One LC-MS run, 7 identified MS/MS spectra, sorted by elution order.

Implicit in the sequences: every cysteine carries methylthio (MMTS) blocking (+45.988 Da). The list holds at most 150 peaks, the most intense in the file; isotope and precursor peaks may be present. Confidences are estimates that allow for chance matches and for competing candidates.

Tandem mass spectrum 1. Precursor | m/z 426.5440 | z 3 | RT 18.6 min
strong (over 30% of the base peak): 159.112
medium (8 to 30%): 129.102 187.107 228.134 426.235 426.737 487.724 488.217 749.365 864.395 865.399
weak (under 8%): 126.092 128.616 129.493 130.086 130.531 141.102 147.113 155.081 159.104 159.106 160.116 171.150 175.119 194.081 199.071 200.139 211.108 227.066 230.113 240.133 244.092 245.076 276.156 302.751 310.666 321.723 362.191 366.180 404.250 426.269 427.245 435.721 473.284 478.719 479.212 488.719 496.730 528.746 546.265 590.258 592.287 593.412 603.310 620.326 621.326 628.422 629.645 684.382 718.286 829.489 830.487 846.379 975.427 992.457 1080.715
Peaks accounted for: 147.113 [y1 +K]; 276.156 [y2 +E]; 404.250 [y3 +K]; 620.326 [y5 +SE]; 310.666 [y5++]; 749.365 [y6 +E]; 864.395 [y7 +D]; 992.457 [y8 +Q]; 496.730 [y8++]; 546.265 [y9++ +V]; 187.107 [b2 +SV]; 129.102 [y1-H2O]; 130.086 [y1-NH3]; 366.180 [y6-H2O++]; 846.379 [y7-H2O]; 975.427 [y8-NH3]; 487.724 [y8-H2O++]; 488.217 [y8-NH3++]; 159.112 [a2]; 200.139 [internal VQ-CO]; 227.066 [internal DE-H2O]; 228.134 [internal VQ]; 244.092 [internal QD]; 245.076 [internal DE]; 160.116 [a2 isotope]; 488.719 [y8-NH3++ isotope]; 865.399 [y7 isotope]
What it could be:
1) SVVQDESEKEK 0.99
Formula: C52H88N14O23 | Intensity explained: 69% | Precursor neutral mass: 1276.610 Da | Order not fixed by the main ion series: S1-V2, S7-E8

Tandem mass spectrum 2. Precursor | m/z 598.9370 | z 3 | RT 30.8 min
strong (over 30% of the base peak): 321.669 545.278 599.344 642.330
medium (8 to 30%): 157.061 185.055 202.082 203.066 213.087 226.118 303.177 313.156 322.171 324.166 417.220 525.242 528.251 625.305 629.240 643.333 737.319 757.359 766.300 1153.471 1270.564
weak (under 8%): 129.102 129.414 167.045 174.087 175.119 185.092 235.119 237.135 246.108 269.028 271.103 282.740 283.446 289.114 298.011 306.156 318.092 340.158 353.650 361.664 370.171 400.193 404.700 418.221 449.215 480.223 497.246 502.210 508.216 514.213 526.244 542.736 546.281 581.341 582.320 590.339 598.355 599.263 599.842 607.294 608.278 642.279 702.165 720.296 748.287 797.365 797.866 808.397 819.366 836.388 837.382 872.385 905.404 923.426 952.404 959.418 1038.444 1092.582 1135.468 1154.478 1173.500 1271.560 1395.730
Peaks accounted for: 175.119 [y1 +R]; 303.177 [y2 +Q]; 417.220 [y3 +N]; 545.278 [y4 +Q]; 642.330 [y5 +P]; 321.669 [y5++]; 757.359 [y6 +D]; 872.385 [y7 +D]; 959.418 [y8 +S]; 1173.500 [y10 +DV]; 1270.564 [y11 +P]; 797.365 [y14++ +SVH]; 202.082 [b2 +SN]; 289.114 [b3 +S]; 525.242 [b5 +VH]; 737.319 [b7 +PD]; 836.388 [b8 +V]; 923.426 [b9 +S]; 1038.444 [b10 +D]; 1153.471 [b11 +D]; 400.193 [y3-NH3]; 528.251 [y4-NH3]; 625.305 [y5-NH3]; 313.156 [y5-NH3++]; 185.055 [b2-NH3]; 271.103 [b3-H2O]; 370.171 [b4-H2O]; 508.216 [b5-NH3]; 720.296 [b7-NH3]; 819.366 [b8-NH3]; 905.404 [b9-H2O]; 1135.468 [b11-H2O]; 174.087 [a2]; 497.246 [a5]; 808.397 [a8]; 185.092 [internal PD-CO]; 203.066 [internal SD]; 213.087 [internal PD]; 226.118 [internal PQ]; 235.119 [internal HP]; 237.135 [internal VH]; 306.156 [internal SVH-H2O]; 318.092 [internal SDD]; 324.166 [internal SVH]; 340.158 [internal PQN]; 449.215 [internal VHPD]; 514.213 [internal PDVSD]; 629.240 [internal PDVSDD]; 322.171 [y5++ isotope]; 418.221 [y3 isotope]; 526.244 [b5 isotope]; 546.281 [y4 isotope]; 643.333 [y5 isotope]; 797.866 [y14++ isotope]; 1154.478 [b11 isotope]; 1271.560 [y11 isotope]
What it could be:
1) SNSVHPDVSDDPQNQR 0.99
Formula: C71H111N25O30 | Intensity explained: 76% | Protein match: Uncharacterized protein (AXG93_731s1190, A0A176VRU2) | Position in protein: 699-714 | Precursor neutral mass: 1793.789 Da | Order not fixed by the main ion series: S1-N2, V4-H5

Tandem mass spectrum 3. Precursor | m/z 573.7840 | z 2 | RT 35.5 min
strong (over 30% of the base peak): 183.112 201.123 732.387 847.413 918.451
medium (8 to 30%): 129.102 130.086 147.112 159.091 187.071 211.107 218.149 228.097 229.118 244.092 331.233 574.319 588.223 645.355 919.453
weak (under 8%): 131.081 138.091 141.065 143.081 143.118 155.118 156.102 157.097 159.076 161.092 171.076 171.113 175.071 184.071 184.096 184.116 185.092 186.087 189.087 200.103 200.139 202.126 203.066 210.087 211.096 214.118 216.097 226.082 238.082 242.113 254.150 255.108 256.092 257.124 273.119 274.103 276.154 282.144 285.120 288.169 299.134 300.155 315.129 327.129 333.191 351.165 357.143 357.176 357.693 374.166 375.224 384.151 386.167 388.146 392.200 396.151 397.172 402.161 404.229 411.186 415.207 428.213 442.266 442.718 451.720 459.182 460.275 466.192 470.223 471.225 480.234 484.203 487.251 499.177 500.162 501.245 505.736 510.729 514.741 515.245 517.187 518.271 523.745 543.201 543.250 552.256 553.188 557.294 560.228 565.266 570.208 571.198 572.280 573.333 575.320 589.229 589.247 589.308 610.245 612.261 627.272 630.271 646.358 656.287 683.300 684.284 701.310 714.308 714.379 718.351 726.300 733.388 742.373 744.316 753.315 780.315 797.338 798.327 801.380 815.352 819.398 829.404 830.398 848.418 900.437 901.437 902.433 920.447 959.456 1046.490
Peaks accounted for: 147.112 [y1 +K]; 218.149 [y2 +A]; 331.233 [y3 +I]; 460.275 [y4 +E]; 645.355 [y6 +AN]; 732.387 [y7 +S]; 847.413 [y8 +D]; 918.451 [y9 +A]; 229.118 [b2 +EV]; 300.155 [b3 +A]; 129.102 [y1-H2O]; 130.086 [y1-NH3]; 200.139 [y2-H2O]; 442.266 [y4-H2O]; 557.294 [y5-NH3]; 714.379 [y7-H2O]; 357.693 [y7-H2O++]; 829.404 [y8-H2O]; 415.207 [y8-H2O++]; 900.437 [y9-H2O]; 211.107 [b2-H2O]; 282.144 [b3-H2O]; 397.172 [b4-H2O]; 484.203 [b5-H2O]; 798.327 [b8-H2O]; 201.123 [a2]; 565.266 [parent-NH3++]; 131.081 [internal SA-CO]; 141.065 [internal SA-H2O]; 143.118 [internal VA-CO]; 159.076 [internal SA]; 171.113 [internal VA]; 175.071 [internal DS-CO]; 186.087 [internal AN]; 187.071 [internal AD]; 203.066 [internal DS]; 216.097 [internal NE-CO]; 226.082 [internal NE-H2O]; 244.092 [internal NE]; 255.108 [internal SAN-H2O]; 256.092 [internal ADS-H2O]; 273.119 [internal SAN]; 274.103 [internal ADS]; 315.129 [internal ANE]; 357.176 [internal NEI]; 388.146 [internal DSAN]; 402.161 [internal SANE]; 428.213 [internal ANEI]; 202.126 [a2 isotope]; 646.358 [y6 isotope]; 733.388 [y7 isotope]; 848.418 [y8 isotope]; 901.437 [y9-H2O isotope]; 902.433 [y9-H2O 2nd isotope]; 919.453 [y9 isotope]
What it could be:
1) EVADSANEIAK 0.99
Formula: C47H79N13O20 | Intensity explained: 60% | Protein match: Uncharacterized protein (AXG93_773s1860, A0A176WCI0) | Position in protein: 52-62 | Precursor neutral mass: 1145.553 Da | Order not fixed by the main ion series: E1-V2, A6-N7

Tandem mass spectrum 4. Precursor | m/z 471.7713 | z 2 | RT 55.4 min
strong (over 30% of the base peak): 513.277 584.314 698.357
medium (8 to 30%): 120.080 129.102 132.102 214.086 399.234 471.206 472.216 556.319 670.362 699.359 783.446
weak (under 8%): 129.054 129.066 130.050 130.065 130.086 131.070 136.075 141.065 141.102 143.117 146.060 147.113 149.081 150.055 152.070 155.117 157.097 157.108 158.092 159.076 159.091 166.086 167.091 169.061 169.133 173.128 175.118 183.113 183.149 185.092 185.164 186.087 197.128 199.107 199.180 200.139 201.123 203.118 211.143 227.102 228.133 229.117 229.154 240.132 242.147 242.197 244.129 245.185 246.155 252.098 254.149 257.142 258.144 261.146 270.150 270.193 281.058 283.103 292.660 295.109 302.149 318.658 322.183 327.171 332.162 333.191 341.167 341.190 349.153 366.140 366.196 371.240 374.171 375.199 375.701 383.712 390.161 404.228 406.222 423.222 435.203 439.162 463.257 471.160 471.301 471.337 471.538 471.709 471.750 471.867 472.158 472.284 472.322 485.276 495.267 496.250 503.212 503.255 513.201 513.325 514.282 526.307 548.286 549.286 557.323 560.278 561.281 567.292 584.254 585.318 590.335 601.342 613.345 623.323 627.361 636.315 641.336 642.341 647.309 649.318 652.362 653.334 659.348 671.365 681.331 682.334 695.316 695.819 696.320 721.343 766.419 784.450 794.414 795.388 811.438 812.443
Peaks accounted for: 132.102 [y1 +L]; 245.185 [y2 +I]; 270.193 [b2 +RI]; 399.234 [b3 +E]; 513.277 [b4 +N]; 257.142 [b4++]; 584.314 [b5 +A]; 292.660 [b5++]; 698.357 [b6 +N]; 811.438 [b7 +I]; 406.222 [b7++]; 495.267 [b4-H2O]; 496.250 [b4-NH3]; 567.292 [b5-NH3]; 681.331 [b6-NH3]; 341.167 [b6-NH3++]; 794.414 [b7-NH3]; 242.197 [a2]; 371.240 [a3]; 556.319 [a5]; 670.362 [a6]; 783.446 [a7]; 463.257 [parent-NH3++]; 158.092 [internal NA-CO]; 186.087 [internal NA]; 200.139 [internal NI-CO]; 228.133 [internal NI]; 514.282 [b4 isotope]; 557.323 [a5 isotope]; 585.318 [b5 isotope]; 671.365 [a6 isotope]; 682.334 [b6-NH3 isotope]; 699.359 [b6 isotope]; 784.450 [a7 isotope]; 812.443 [b7 isotope]
What it could be:
1) RIENANIL 0.98
Formula: C40H71N13O13 | Intensity explained: 54% | Precursor neutral mass: 941.528 Da | Order not fixed by the main ion series: R1-I2

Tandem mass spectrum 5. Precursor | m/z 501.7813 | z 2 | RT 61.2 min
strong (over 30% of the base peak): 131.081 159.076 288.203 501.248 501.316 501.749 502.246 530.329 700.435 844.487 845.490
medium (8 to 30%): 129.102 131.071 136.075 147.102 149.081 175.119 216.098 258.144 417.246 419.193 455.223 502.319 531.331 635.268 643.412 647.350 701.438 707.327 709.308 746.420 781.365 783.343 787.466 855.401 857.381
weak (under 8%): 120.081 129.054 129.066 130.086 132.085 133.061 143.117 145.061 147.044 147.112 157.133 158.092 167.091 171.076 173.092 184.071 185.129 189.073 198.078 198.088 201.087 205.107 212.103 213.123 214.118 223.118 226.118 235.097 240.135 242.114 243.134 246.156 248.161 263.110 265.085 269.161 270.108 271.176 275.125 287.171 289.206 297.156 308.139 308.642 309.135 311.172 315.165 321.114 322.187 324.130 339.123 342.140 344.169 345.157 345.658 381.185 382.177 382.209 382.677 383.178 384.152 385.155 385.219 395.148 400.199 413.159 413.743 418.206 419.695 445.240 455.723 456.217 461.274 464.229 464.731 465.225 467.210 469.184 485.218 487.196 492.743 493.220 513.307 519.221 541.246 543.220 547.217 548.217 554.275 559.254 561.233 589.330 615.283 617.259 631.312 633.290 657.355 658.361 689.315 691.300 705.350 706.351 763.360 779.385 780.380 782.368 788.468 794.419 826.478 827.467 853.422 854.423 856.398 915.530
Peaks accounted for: 175.119 [y1 +R]; 288.203 [y2 +L]; 417.246 [y3 +E]; 530.329 [y4 +I]; 643.412 [y5 +I]; 700.435 [y6 +G]; 787.466 [y7 +S]; 844.487 [y8 +G]; 915.530 [y9 +A]; 159.076 [b2 +SA]; 216.098 [b3 +G]; 158.092 [y1-NH3]; 271.176 [y2-NH3]; 513.307 [y4-NH3]; 826.478 [y8-H2O]; 827.467 [y8-NH3]; 413.743 [y8-H2O++]; 198.088 [b3-H2O]; 342.140 [b5-H2O]; 455.223 [b6-H2O]; 131.081 [a2]; 129.066 [internal AG]; 145.061 [internal GS]; 240.135 [internal SGI-H2O]; 243.134 [internal IE]; 258.144 [internal SGI]; 315.165 [internal GSGI]; 132.085 [a2 isotope]; 289.206 [y2 isotope]; 531.331 [y4 isotope]; 701.438 [y6 isotope]; 788.468 [y7 isotope]; 845.490 [y8 isotope]
What it could be:
1) SAGSGIIELR 0.99
Formula: C42H75N13O15 | Intensity explained: 41% | Protein match: Prohibitin (AXG93_673s1370, A0A176WIB1) | Position in protein: 239-248 | Precursor neutral mass: 1001.548 Da | Order not fixed by the main ion series: none

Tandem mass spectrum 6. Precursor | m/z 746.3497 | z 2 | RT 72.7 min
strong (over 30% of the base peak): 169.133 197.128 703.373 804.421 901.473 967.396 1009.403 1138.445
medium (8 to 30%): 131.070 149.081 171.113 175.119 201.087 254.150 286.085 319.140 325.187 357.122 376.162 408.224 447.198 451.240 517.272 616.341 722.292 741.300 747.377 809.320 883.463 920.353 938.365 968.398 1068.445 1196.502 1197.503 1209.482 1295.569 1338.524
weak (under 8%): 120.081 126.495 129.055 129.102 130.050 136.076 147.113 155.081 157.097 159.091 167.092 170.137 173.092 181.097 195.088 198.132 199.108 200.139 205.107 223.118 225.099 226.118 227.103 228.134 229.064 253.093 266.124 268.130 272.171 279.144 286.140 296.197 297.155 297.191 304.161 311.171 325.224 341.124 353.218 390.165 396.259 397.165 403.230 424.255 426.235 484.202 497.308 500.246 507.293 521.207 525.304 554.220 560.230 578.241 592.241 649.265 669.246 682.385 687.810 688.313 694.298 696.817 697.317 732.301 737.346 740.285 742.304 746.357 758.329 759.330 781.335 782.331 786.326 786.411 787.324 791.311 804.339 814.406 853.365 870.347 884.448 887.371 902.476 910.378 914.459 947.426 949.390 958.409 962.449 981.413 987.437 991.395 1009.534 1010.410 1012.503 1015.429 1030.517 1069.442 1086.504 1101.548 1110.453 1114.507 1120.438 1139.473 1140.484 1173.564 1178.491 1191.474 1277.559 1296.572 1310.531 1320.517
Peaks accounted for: 319.140 [y2 +HY]; 376.162 [y3 +G]; 447.198 [y4 +A]; 578.241 [y5 +M]; 741.300 [y6 +Y]; 870.347 [y7 +E]; 967.396 [y8 +P]; 484.202 [y8++]; 1068.445 [y9 +T]; 1139.473 [y10 +A]; 1196.502 [y11 +G]; 1295.569 [y12 +V]; 696.817 [y13++ +P]; 197.128 [b2 +VP]; 296.197 [b3 +V]; 353.218 [b4 +G]; 424.255 [b5 +A]; 525.304 [b6 +T]; 914.459 [b9 +PEY]; 1173.564 [b12 +MAG]; 949.390 [y8-H2O]; 1178.491 [y11-H2O]; 1277.559 [y12-H2O]; 687.810 [y13-H2O++]; 507.293 [b6-H2O]; 169.133 [a2]; 325.224 [a4]; 396.259 [a5]; 497.308 [a6]; 737.346 [parent-H2O++]; 228.134 [internal VGA]; 254.150 [internal PVG]; 266.124 [internal AGH]; 325.187 [internal PVGA]; 390.165 [internal PEY]; 397.165 [internal MAGH]; 426.235 [internal PVGAT]; 521.207 [internal PEYM]; 592.241 [internal PEYMA]; 649.265 [internal PEYMAG]; 136.076 [Imm-Y]; 170.137 [a2 isotope]; 198.132 [b2 isotope]; 688.313 [y13-H2O++ isotope]; 697.317 [y13++ isotope]; 742.304 [y6 isotope]; 968.398 [y8 isotope]; 1069.442 [y9 isotope]; 1140.484 [y10 isotope]; 1197.503 [y11 isotope]; 1296.572 [y12 isotope]
What it could be:
1) VPVGATPEYMAGHY 0.99
Formula: C68H98N16O20S | Intensity explained: 35% | Protein match: 3'-phosphate/5'-hydroxy nucleic acid ligase (AXG93_93s1330, A0A176WT43) | Position in protein: 419-432 | Precursor neutral mass: 1490.685 Da | Order not fixed by the main ion series: H13-Y14

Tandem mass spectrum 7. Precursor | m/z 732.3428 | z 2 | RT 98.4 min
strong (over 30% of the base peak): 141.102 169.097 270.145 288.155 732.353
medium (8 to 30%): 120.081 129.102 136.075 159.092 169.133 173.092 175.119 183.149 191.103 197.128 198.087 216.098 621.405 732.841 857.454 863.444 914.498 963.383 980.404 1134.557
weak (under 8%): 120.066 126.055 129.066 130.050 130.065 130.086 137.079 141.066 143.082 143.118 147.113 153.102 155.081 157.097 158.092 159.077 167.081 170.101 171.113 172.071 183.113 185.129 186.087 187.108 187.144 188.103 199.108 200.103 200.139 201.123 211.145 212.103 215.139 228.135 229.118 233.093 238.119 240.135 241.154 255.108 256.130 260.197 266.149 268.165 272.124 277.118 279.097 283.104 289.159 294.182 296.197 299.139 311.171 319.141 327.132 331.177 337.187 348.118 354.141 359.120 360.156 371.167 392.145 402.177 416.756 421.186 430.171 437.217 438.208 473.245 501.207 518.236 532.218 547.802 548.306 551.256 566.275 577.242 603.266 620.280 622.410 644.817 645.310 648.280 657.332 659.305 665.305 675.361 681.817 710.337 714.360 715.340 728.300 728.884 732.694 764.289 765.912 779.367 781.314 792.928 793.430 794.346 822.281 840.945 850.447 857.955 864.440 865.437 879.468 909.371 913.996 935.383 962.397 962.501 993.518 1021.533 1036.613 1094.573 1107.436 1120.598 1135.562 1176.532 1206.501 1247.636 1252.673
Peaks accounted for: 120.066 [y1 +T]; 191.103 [y2 +A]; 288.155 [y3 +P]; 200.103 [b2 +AQ]; 371.167 [b4 +GN]; 518.236 [b5 +F]; 665.305 [b6 +F]; 794.346 [b7 +E]; 909.371 [b8 +D]; 980.404 [b9 +A]; 1176.532 [b11 +PV]; 173.092 [y2-H2O]; 270.145 [y3-H2O]; 354.141 [b4-NH3]; 501.207 [b5-NH3]; 648.280 [b6-NH3]; 962.397 [b9-H2O]; 963.383 [b9-NH3]; 268.165 [internal APV]; 294.182 [internal PVP]; 319.141 [internal GNF]; 392.145 [internal FED]; 120.081 [Imm-F]; 289.159 [y3 isotope]
What it could be:
1) AQGNFFEDAPVPAT 0.99
Formula: C66H94N16O22 | Intensity explained: 27% | Protein match: Ribulose bisphosphate carboxylase/oxygenase activase, chloroplastic (Mp_3g03990, A0AAF6AX84) | Position in protein: 432-445 | Precursor neutral mass: 1462.671 Da | Order not fixed by the main ion series: A1-Q2, G3-N4, P10-V11

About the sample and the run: Organism: Marchantia polymorpha. The digesting enzyme was trypsin. The measurements used Orbitrap Exploris 480 as the mass spectrometer and HCD for fragmentation.